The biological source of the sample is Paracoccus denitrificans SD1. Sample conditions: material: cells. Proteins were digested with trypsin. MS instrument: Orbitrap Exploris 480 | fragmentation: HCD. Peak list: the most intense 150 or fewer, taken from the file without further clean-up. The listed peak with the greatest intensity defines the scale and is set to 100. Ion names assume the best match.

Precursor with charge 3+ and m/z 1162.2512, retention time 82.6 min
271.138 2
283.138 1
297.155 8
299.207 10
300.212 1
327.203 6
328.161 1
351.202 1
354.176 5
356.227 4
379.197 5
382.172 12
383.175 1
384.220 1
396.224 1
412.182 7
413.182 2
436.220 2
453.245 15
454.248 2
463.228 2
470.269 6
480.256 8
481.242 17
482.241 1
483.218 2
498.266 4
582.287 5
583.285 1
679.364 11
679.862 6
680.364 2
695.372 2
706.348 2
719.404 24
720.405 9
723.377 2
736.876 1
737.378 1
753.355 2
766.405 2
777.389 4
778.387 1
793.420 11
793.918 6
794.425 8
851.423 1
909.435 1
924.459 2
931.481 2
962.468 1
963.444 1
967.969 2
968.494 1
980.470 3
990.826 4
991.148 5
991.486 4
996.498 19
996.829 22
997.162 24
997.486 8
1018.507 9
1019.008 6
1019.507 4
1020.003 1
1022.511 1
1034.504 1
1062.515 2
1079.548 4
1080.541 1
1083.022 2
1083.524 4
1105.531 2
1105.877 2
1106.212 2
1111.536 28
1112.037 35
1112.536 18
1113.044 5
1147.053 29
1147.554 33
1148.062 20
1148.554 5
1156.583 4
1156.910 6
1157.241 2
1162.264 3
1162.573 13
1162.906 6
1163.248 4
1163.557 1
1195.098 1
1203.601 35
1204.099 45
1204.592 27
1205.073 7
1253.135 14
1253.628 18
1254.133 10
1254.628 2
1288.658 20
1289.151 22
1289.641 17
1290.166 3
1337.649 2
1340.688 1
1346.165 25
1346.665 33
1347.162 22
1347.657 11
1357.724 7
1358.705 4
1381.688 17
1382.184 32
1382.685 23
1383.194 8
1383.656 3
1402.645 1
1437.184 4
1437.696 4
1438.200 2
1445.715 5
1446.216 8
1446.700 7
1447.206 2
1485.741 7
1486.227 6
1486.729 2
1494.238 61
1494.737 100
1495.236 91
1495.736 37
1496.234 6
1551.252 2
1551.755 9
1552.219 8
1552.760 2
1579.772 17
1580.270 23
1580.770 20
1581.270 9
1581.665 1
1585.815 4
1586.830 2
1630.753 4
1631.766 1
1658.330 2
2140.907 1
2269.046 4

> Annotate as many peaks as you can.
int(VGN) 271.138, int(PQA) 297.155, a4 299.207, a4 13C 300.212, b4 327.203, int(GVGN) 328.161, y7-H2O(2+) 351.202, a5 356.227, b5 384.220, int(PQAD) 412.182, int(PQAD) 13C 413.182, a6 470.269, b6-H2O 480.256, b6-NH3 481.242, b6-NH3 13C 482.241, int(PQADA) 483.218, b6 498.266, int(PQADAV) 582.287, y13(2+) 679.364, y13(2+) 13C 679.862, y13(2+) 13C2 680.364, b8-NH3 706.348, y7 719.404, y7 13C 720.405, b8 723.377, y14(2+) 736.876, y14(2+) 13C 737.378, b9-NH3 777.389, b9-NH3 13C 778.387, y15(2+) 793.420, y15(2+) 13C 793.918, y15(2+) 13C2 794.425, b10 909.435, y17(2+) 924.459, y9 931.481, b11-H2O 962.468, b11-NH3 963.444, y18(2+) 967.969, b11 980.470, y19(2+) 1018.507, y19(2+) 13C 1019.008, y19(2+) 13C2 1019.507, y19(2+) 13C3 1020.003, b12-NH3 1062.515, b12 1079.548, y20(2+) 1083.022, y20(2+) 13C 1083.524, y21(2+) 1111.536, y21(2+) 13C 1112.037, y21(2+) 13C2 1112.536, y21(2+) 13C3 1113.044, y22(2+) 1147.053, y22(2+) 13C 1147.554, y22(2+) 13C2 1148.062, y22(2+) 13C3 1148.554, parent-NH3(3+) 1156.583, parent-NH3(3+) 13C 1156.910, parent-NH3(3+) 13C2 1157.241, y23-NH3(2+) 1195.098, y23(2+) 1203.601, y23(2+) 13C 1204.099, y23(2+) 13C2 1204.592, y24(2+) 1253.135, y24(2+) 13C 1253.628, y24(2+) 13C2 1254.133, y24(2+) 13C3 1254.628, y25(2+) 1288.658, y25(2+) 13C 1289.151, y26-NH3(2+) 1337.649, y13-NH3 1340.688, y26(2+) 1346.165, y26(2+) 13C 1346.665, y26(2+) 13C2 1347.162, y26(2+) 13C3 1347.657, y13 1357.724, y27(2+) 1381.688, y27(2+) 13C 1382.184, y27(2+) 13C2 1382.685, y27(2+) 13C3 1383.194, b28(2+) 1383.656, y28-NH3(2+) 1437.184, y28-NH3(2+) 13C 1437.696, y28-NH3(2+) 13C2 1438.200, y28(2+) 1445.715, y28(2+) 13C 1446.216, b30-H2O(2+) 1446.700, b30-H2O(2+) 13C 1447.206, y29-NH3(2+) 1485.741, y29(2+) 1494.238, y29(2+) 13C 1494.737, y29(2+) 13C2 1495.236, y29(2+) 13C3 1495.736, y30(2+) 1551.252, y31(2+) 1579.772, y31(2+) 13C 1580.270, y31(2+) 13C2 1580.770, y31(2+) 13C3 1581.270, y15 1585.815, y15 13C 1586.830

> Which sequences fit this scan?
GLGVGNPQADAVLAGETSFDLDAAQRPDGSLTVSR
Assignment confidence: secure, 99%
Also possible: -

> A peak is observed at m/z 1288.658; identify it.
The ion observed at m/z 1288.658 is y25(2+). It represents the last 25 residues (AVLAGETSFDLDAAQRPDGSLTVSR), charge 2+.

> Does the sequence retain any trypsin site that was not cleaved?
Missed sites: 0.

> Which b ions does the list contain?
b4, b5, b6, b8, b10, b11, b12 and b28.

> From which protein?
Translocation and assembly module TamB C-terminal domain-containing protein (Pden_2678, A1B5H1), residues 948 to 982.